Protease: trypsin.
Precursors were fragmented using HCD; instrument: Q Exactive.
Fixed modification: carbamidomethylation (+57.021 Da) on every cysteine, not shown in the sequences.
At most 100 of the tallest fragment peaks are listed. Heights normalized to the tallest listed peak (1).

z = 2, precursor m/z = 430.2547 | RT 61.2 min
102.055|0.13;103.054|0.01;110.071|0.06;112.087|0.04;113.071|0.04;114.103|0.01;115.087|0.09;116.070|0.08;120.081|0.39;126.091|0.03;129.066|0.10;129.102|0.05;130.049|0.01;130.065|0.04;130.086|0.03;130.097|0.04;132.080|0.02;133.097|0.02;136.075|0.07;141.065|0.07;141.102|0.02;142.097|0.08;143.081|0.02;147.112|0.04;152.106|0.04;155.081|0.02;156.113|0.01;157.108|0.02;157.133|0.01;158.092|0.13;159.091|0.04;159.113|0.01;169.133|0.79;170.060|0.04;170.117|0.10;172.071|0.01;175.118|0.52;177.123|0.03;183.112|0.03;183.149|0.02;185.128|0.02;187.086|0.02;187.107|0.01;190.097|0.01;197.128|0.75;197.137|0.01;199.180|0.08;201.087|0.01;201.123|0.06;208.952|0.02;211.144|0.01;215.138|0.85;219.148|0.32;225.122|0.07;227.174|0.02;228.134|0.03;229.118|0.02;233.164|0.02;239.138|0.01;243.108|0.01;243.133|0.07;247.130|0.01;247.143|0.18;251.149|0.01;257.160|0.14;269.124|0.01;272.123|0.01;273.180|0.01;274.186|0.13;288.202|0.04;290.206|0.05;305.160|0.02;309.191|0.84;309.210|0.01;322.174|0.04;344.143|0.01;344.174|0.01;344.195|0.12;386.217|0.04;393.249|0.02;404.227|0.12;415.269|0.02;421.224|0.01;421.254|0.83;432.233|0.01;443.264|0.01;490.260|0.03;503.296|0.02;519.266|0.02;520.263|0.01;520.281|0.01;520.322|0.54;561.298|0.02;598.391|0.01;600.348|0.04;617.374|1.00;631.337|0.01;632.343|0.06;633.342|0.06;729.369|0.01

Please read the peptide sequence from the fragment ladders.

A neutral mass of 858.495 Da follows from the precursor at m/z 430.2547 with charge 2+.

y ladder, starting at 19.018 for water plus a proton, read from the C-terminus:
y1 175.118: +156.100 = R
y2 274.186: +99.068 = V
y3 421.254: +147.068 = F
y4 520.322: +99.068 = V
y5 617.374: +97.052 = P
From the last y ion up to MH+: 242.13 = tentatively E + L/I, or K + N, order unknown

Sequence with mass gaps: [242.13 Da]PVFVR.

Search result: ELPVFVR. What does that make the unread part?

- EL: calculated 242.127, observed 242.13
Whole peptide: calculated 858.496 Da, measured 858.495.

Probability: 99%
Ion assignments: 175.12 is y1; 274.19 is y2; 421.25 is y3; 520.32 is y4; 617.37 is y5; 309.19 is y5^2; 243.13 is b2; 157.11 is y1-18; 158.09 is y1-17; 257.16 is y2-17; 404.23 is y3-17; 503.30 is y4-17; 600.35 is y5-17; 225.12 is b2-18; 322.17 is b3-18; 102.06 is a1; 215.14 is a2; 169.13 is internal PV-28; 183.15 is internal LP-28; 197.13 is internal PV; 211.14 is internal LP; 219.15 is internal VF-28; 247.14 is internal VF; 344.20 is internal PVF; 443.26 is internal PVFV; 112.09 is R-17 immonium; 120.08 is F immonium